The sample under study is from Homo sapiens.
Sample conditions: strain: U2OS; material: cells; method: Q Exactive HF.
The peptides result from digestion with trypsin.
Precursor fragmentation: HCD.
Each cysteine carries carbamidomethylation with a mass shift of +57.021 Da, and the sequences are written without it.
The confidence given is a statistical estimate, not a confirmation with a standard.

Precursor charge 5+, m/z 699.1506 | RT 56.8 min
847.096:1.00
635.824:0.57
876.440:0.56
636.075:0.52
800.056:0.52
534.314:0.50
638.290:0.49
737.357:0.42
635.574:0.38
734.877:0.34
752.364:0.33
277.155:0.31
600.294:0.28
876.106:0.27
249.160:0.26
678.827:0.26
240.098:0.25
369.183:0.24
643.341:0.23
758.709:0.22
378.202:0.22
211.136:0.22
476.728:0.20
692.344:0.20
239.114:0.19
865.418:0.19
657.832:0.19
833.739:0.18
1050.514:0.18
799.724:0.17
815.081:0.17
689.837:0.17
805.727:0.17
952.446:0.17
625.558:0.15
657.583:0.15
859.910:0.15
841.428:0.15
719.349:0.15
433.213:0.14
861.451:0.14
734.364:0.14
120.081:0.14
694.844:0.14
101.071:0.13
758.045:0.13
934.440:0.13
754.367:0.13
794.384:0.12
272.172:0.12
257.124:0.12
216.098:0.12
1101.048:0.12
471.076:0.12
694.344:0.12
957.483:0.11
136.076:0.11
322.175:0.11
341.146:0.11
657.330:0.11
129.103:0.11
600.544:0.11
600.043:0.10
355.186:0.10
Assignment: THTSGPGVQSPGLATGESTEKPPQGEVAFPHHPR with an M+1 precursor (confidence 0.90)
Molecular formula: C151H232N46O50
Calculated monoisotopic mass: 3489.7025 Da
From protein: Zinc finger protein 446 (ZNF446, Q9NWS9)
Protein positions: 353-386
Protein's organism: Homo sapiens
Measured neutral mass: 3490.717 Da (M+1 peak)
Identified fragments: 272.172 -> y2, 643.341 -> y5, 322.175 -> y5++, 861.451 -> y7, 734.877 -> y13++, 957.483 -> y17++, 1050.514 -> y19++, 1101.048 -> y20++, 734.364 -> y20+++, 758.045 -> y21+++, 847.096 -> y24+++, 876.106 -> y25+++, 239.114 -> b2, 638.290 -> b7, 737.357 -> b8, 369.183 -> b8++, 865.418 -> b9, 433.213 -> b9++, 952.446 -> b10, 476.728 -> b10++, 719.349 -> b8-H2O, 934.440 -> b10-H2O, 101.071 -> Q immonium, 120.081 -> F immonium, 876.440 -> y25+++ isotope